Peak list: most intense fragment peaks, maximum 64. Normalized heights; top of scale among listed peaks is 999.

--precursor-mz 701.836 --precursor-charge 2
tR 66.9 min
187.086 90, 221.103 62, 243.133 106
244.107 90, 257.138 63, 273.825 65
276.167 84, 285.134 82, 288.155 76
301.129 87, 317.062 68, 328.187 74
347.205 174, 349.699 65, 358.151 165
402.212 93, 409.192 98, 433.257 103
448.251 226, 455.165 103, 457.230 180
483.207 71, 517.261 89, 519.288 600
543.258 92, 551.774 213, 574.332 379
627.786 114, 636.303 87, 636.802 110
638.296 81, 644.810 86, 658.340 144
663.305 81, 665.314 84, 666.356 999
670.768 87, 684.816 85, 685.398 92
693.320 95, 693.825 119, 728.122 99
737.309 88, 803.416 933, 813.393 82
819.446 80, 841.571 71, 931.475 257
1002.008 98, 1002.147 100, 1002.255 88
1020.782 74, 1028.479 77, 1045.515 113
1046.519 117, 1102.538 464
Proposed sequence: GGWGNQHFATATR - high, 99%
Modifications: none; Calculated mass: 1401.6538 Da; Cleavages seen: 10 of 12; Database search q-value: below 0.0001; Source protein: GTPase Obg (obg, Q8KAF0); Protein's organism: Chlorobaculum tepidum; Order taken from the database: T12-R13
Peak annotations:
187.086 90 <none>, 221.103 62 <none>, 243.133 106 <none>
244.107 90 <int(GW)>, 257.138 63 <int(HF-CO)>, 273.825 65 <none>
276.167 84 <y2>, 285.134 82 <int(HF)>, 288.155 76 <none>
301.129 87 <b3>, 317.062 68 <none>, 328.187 74 <none>
347.205 174 <y3>, 349.699 65 <none>, 358.151 165 <b4>
402.212 93 <y7++>, 409.192 98 <none>, 433.257 103 <none>
448.251 226 <y4>, 455.165 103 <b5-NH3>, 457.230 180 <none>
483.207 71 <none>, 517.261 89 <none>, 519.288 600 <y5>
543.258 92 <y10-NH3++>, 551.774 213 <y10++>, 574.332 379 <none>
627.786 114 <none>, 636.303 87 <y11-NH3++>, 636.802 110 <y11-NH3++ isotope>
638.296 81 <none>, 644.810 86 <y11++>, 658.340 144 <none>
663.305 81 <none>, 665.314 84 <none>, 666.356 999 <y6>
670.768 87 <none>, 684.816 85 <none>, 685.398 92 <none>
693.320 95 <parent-NH3++>, 693.825 119 <parent-NH3++ isotope>, 728.122 99 <none>
737.309 88 <b7>, 803.416 933 <y7>, 813.393 82 <none>
819.446 80 <none>, 841.571 71 <none>, 931.475 257 <y8>
1002.008 98 <none>, 1002.147 100 <none>, 1002.255 88 <none>
1020.782 74 <none>, 1028.479 77 <none>, 1045.515 113 <y9>
1046.519 117 <y9 isotope>, 1102.538 464 <y10>

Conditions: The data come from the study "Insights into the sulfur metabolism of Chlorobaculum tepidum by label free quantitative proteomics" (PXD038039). The biological source of the sample is Chlorobaculum tepidum TLS. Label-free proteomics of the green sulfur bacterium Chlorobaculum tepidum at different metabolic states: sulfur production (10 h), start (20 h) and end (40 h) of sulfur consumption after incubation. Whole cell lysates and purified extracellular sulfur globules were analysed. Conditions of this sample: material: whole cell lysate; time: 40 hours post incubation. The proteins underwent trypsin digestion. Fragmentation was done with HCD.